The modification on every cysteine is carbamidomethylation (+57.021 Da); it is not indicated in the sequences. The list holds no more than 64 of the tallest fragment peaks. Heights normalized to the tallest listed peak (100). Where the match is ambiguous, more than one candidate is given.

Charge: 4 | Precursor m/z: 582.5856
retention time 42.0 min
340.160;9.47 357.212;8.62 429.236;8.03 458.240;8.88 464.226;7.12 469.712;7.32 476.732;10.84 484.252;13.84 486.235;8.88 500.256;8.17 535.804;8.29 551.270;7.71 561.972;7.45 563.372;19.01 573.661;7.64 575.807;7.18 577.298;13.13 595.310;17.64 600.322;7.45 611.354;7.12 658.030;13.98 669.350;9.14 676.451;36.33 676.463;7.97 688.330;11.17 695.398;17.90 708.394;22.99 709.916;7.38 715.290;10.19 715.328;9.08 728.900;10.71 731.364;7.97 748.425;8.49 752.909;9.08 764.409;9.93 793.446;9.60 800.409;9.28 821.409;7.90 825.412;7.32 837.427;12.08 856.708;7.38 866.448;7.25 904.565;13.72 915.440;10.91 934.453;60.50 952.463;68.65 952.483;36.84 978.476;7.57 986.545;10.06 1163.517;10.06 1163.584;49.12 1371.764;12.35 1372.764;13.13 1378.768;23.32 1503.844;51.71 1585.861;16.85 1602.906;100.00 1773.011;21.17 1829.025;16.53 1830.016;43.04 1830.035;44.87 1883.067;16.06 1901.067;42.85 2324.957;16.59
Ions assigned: y4 (563.372), y5 (676.451), y7 (904.565), y11(2+) (695.398), y12 (1503.844), y13 (1602.906), y15 (1773.011), y16 (1830.016), y17 (1901.067), y18(2+) (986.545), y18(3+) (658.030), y11-18 (1371.764), y11-17 (1372.764), y13-17 (1585.861), y13-17(2+) (793.446), y17-18 (1883.067), internal KDI (357.212), internal NENK (486.235)
Candidates:
* IIEAAGGIVNNENKDILFIKR	high
PTMs: none; Formula: C104H175N29O31; Matched intensity: 40%; Bonds covered: 10 of 20; Observed mass: 2326.313 Da

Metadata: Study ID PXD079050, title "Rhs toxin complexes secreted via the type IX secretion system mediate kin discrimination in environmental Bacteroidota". Species sampled: Chryseobacterium nematophagum. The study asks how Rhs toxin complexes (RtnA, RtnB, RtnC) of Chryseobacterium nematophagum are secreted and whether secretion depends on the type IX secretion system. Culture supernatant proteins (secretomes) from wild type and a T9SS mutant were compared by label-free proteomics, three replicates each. Sample conditions: material: culture supernatant (secreted proteins); time: overnight culture; extract: TCA precipitation. The proteins had been digested by trypsin. Instrument | timsTOF HT.